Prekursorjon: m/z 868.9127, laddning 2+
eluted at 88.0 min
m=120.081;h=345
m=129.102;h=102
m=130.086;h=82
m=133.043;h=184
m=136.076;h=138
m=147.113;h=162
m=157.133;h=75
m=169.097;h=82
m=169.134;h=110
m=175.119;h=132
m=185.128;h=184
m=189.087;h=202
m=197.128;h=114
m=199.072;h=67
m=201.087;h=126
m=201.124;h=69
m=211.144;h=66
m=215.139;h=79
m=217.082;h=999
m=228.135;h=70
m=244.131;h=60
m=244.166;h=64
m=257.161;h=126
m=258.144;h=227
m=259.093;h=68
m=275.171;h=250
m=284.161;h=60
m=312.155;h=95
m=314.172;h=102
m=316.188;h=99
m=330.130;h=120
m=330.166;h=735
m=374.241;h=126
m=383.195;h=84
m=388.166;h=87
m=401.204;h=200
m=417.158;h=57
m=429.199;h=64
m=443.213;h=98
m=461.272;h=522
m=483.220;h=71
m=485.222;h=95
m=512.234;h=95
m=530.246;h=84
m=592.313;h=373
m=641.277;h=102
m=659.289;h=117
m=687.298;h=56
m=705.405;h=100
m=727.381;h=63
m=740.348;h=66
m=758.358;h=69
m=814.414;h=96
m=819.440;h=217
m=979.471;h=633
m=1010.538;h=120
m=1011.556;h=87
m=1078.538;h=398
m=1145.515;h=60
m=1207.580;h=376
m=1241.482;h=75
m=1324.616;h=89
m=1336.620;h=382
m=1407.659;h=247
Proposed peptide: SELAEEVC[Carbamidomethyl]NIMSVQK [99%]
Monoisotopic mass: 1735.8121 Da | Explained intensity: 78% | Protein's organism: Giardia intestinalis | Observed mass: 1735.811 Da | Stretches of unproven order: S1-E2, N9-I10
Identified fragments:
m/z 129.102: y1-18
m/z 130.086: y1-17
m/z 133.043: C(cam) immonium
m/z 147.113: y1
m/z 157.133: internal LA-28
m/z 185.128: internal LA
m/z 189.087: a2
m/z 199.072: b2-18
m/z 201.087: internal AE
m/z 217.082: b2
m/z 228.135: internal NI
m/z 257.161: y2-18
m/z 258.144: y2-17
m/z 259.093: internal EE
m/z 275.171: y2
m/z 312.155: b3-18
m/z 314.172: internal ELA
m/z 330.130: internal AEE
m/z 330.166: b3
m/z 374.241: y3
m/z 383.195: b4-18
m/z 388.166: internal C[Carbamidomethyl]NI
m/z 401.204: b4
m/z 429.199: internal AEEV
m/z 443.213: internal ELAE
m/z 461.272: y4
m/z 512.234: b5-18
m/z 530.246: b5
m/z 592.313: y5
m/z 641.277: b6-18
m/z 659.289: b6
m/z 740.348: b7-18
m/z 758.358: b7
m/z 819.440: y7
m/z 979.471: y8
m/z 1078.538: y9
m/z 1145.515: b10
m/z 1207.580: y10
m/z 1336.620: y11
m/z 1407.659: y12

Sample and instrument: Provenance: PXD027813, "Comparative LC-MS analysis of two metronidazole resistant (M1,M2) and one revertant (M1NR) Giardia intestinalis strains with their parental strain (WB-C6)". Sample source (organism): Giardia lamblia ATCC 50803. Conditions of this sample: material: trophozoite cells; medium: TYI-S-33; strain: WB-C6; genotype: parental, metronidazole sensitive. Proteins were proteolysed with trypsin. MS2 spectra: HCD, acquired on Q Exactive Plus.